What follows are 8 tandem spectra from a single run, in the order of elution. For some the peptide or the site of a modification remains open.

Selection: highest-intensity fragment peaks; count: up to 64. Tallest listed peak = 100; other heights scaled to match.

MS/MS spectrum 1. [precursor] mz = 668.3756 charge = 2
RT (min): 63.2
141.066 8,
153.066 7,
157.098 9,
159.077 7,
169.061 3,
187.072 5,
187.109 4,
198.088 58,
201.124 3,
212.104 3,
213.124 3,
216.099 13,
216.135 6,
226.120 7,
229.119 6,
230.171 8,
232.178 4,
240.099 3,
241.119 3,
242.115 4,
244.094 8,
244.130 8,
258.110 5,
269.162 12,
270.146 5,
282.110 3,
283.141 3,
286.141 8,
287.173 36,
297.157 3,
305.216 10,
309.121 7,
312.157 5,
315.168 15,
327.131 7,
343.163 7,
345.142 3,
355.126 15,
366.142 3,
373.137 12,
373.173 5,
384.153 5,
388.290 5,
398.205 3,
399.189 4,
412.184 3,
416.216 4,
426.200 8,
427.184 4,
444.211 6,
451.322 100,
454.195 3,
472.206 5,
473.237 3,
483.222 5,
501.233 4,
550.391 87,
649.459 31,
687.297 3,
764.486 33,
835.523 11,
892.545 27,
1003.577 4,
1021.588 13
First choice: ASGVEGADVVK[+304.2071] - confident
Protein's organism: Mus musculus
Labelled peaks:
451.322: y1
550.391: y2
649.459: y3
764.486: y4
835.523: y5
892.545: y6
1021.588: y7
159.077: b2
216.099: b3
315.168: b4
444.211: b5
501.233: b6
687.297: b8
1003.577: y7-H2O
141.066: b2-H2O
198.088: b3-H2O
297.157: b4-H2O
426.200: b5-H2O
483.222: b6-H2O
287.173: a4
416.216: a5
473.237: a6
157.098: int GV
169.061: int EG-H2O
187.072: int EG
201.124: int VE-CO
226.120: int SGV-H2O
229.119: int VE
240.099: int EGA-H2O
244.094: int GAD
244.130: int SGV
258.110: int EGA
286.141: int GVE
343.163: int GVEG
373.137: int EGAD
373.173: int SGVE
305.216: tag ion

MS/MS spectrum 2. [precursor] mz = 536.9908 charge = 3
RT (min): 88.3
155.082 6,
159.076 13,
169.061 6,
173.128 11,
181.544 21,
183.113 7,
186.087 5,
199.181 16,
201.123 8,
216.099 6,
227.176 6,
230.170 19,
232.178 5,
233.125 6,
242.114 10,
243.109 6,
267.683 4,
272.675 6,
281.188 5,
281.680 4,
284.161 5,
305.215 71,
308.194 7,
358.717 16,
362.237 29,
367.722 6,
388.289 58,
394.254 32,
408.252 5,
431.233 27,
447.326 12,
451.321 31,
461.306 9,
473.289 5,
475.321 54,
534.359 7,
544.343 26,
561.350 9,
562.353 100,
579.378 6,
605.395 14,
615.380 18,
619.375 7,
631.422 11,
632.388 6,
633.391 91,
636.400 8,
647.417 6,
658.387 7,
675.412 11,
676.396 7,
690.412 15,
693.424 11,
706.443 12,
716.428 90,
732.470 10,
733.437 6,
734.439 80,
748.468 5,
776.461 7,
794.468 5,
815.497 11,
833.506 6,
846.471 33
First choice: not identified

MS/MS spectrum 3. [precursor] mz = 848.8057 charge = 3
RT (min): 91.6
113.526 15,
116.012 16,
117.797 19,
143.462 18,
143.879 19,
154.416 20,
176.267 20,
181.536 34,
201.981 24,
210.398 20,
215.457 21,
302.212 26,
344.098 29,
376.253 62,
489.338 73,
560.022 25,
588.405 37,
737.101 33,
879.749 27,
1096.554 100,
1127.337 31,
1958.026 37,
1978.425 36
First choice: [+304.2071]-AIVPESK[+304.2071]N[+0.9840]GGSPALNNNPR - tentative
Labelled peaks:
1096.554: y11
376.253: b1
489.338: b2
588.405: b3

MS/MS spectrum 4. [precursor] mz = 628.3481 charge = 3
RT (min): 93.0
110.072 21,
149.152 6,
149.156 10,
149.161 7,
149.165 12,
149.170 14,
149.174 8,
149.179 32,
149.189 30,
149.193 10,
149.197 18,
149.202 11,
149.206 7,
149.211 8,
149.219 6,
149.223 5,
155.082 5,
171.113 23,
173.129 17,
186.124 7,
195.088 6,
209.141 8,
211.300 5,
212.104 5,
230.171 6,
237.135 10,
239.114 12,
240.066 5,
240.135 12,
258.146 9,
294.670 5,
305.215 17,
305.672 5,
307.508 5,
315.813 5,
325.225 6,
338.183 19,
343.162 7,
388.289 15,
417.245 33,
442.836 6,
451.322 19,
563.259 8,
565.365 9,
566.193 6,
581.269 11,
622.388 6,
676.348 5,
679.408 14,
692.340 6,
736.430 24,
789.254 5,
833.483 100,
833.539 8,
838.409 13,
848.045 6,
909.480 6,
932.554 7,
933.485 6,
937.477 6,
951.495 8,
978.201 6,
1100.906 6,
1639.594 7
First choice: IGSLDNITHVPGGGNK[+304.2071] - confident
Protein's organism: Mus musculus
Labelled peaks:
451.322: y1
565.365: y2
622.388: y3
679.408: y4
736.430: y5
833.483: y6
417.245: y6^2
932.554: y7
171.113: b2
258.146: b3
951.495: b9
240.135: b3-H2O
933.485: b9-H2O
212.104: int PGG
338.183: int THV
343.162: int LDN
110.072: Imm-H
305.215: tag ion

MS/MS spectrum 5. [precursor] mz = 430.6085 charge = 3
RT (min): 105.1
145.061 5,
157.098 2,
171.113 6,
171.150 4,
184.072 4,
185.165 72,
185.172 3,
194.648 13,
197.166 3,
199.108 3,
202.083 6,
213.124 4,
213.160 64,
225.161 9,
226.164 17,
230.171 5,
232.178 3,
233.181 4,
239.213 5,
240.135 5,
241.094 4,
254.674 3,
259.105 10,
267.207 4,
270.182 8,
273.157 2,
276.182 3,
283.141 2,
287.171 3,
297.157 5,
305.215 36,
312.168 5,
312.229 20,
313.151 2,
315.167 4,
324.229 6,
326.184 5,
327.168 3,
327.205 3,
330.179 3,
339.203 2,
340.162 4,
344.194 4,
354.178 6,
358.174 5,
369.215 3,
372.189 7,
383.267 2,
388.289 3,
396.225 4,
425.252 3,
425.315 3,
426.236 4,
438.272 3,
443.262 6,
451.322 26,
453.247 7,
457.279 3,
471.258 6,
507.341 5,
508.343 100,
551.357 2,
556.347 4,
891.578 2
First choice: LVVLGSGGVGK[+304.2071] - tentative; else LVVIGSGGVGK[+304.2071] - tentative
Labelled peaks (top candidate):
451.322: y1
226.164: y1^2
508.343: y2
254.674: y2^2
213.160: b2
312.229: b3
425.315: b4
551.357: b6-H2O
185.165: a2
145.061: int GS
157.098: int GV
171.113: int LG
184.072: int GSG-H2O
202.083: int GSG
259.105: int GSGG
270.182: int VLG
315.167: int LGSG
305.215: tag ion

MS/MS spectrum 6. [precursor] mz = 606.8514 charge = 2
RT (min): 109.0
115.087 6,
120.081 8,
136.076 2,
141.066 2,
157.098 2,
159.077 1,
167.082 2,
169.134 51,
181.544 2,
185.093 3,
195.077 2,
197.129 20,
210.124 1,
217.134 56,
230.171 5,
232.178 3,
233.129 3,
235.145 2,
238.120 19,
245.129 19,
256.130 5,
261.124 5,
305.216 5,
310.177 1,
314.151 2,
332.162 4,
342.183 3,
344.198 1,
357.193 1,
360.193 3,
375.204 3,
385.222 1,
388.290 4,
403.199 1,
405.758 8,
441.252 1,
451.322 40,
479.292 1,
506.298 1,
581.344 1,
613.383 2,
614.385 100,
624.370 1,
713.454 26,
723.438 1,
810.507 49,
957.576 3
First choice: ASPFPVYK[+304.2071] - confident
Protein's organism: Mus musculus
Labelled peaks:
451.322: y1
614.385: y2
713.454: y3
810.507: y4
405.758: y4^2
957.576: y5
479.292: y5^2
159.077: b2
256.130: b3
403.199: b4
141.066: b2-H2O
238.120: b3-H2O
375.204: a4
157.098: int SP-CO
167.082: int SP-H2O
169.134: int PV-CO
185.093: int SP
197.129: int PV
217.134: int PF-CO
245.129: int PF
314.151: int SPF-H2O
332.162: int SPF
342.183: int PFP
344.198: int FPV
360.193: int PVY
441.252: int PFPV
120.081: Imm-F
136.076: Imm-Y
305.216: tag ion

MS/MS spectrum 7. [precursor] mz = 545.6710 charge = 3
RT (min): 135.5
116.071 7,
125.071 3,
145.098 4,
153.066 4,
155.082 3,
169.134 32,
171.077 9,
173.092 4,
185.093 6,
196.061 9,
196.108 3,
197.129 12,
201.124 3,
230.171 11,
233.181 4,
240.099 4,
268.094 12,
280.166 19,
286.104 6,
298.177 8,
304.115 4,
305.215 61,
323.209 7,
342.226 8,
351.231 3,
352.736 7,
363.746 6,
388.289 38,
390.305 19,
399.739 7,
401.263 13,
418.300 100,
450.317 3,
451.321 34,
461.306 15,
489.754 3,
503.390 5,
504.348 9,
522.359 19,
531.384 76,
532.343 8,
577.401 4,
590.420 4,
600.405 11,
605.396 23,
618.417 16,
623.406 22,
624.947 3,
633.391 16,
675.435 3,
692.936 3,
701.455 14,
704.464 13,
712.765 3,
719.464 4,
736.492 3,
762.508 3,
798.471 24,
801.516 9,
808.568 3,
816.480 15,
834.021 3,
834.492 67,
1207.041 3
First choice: [+304.2071]-LLSTDPVT[-18.0106]AK[+304.2071] - fairly confident
Protein's organism: Mus musculus
Labelled peaks:
451.321: y1
522.359: y2
605.396: y3
704.464: y4
352.736: y4^2
801.516: y5
401.263: y5^2
418.300: b1
531.384: b2
618.417: b3
719.464: b4
834.492: b5
504.348: y2-H2O
600.405: b3-H2O
701.455: b4-H2O
816.480: b5-H2O
390.305: a1
503.390: a2
590.420: a3
155.082: int T[-18.0106]A
169.134: int PV-CO
197.129: int PV
201.124: int LS
280.166: int PVT[-18.0106]
286.104: int STD-H2O
304.115: int STD
305.215: tag ion

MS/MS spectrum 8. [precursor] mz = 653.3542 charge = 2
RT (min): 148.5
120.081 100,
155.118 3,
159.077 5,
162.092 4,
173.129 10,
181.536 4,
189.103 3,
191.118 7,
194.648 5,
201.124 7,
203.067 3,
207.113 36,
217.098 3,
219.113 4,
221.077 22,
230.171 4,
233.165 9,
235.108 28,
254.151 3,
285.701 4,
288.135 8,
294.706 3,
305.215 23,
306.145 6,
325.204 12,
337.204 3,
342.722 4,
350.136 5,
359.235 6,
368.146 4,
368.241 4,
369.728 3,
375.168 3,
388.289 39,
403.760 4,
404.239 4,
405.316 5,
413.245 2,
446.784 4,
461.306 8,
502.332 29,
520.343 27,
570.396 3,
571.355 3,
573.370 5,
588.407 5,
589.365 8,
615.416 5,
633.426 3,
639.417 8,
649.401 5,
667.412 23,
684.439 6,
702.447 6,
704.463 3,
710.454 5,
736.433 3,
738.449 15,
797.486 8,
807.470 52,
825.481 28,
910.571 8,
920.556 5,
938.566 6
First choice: K[+304.2071]SFASLFSD - leaning
Labelled peaks:
221.077: y2
368.146: y3
520.343: b2
667.412: b3
738.449: b4
369.728: b4^2
825.481: b5
413.245: b5^2
938.566: b6
203.067: y2-H2O
350.136: y3-H2O
502.332: b2-H2O
649.401: b3-H2O
807.470: b5-H2O
404.239: b5-H2O^2
920.556: b6-H2O
405.316: a1
639.417: a3
710.454: a4
797.486: a5
910.571: a6
159.077: int AS
173.129: int SL-CO
191.118: int FA-CO
201.124: int SL
207.113: int SF-CO
217.098: int SF-H2O
219.113: int FA
235.108: int SF
288.135: int SFA-H2O
306.145: int SFA
120.081: Imm-F
305.215: tag ion

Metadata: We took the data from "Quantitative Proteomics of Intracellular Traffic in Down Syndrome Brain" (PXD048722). Sample from Mus musculus. Protein cleavage by trypsin. Recorded on Orbitrap Fusion.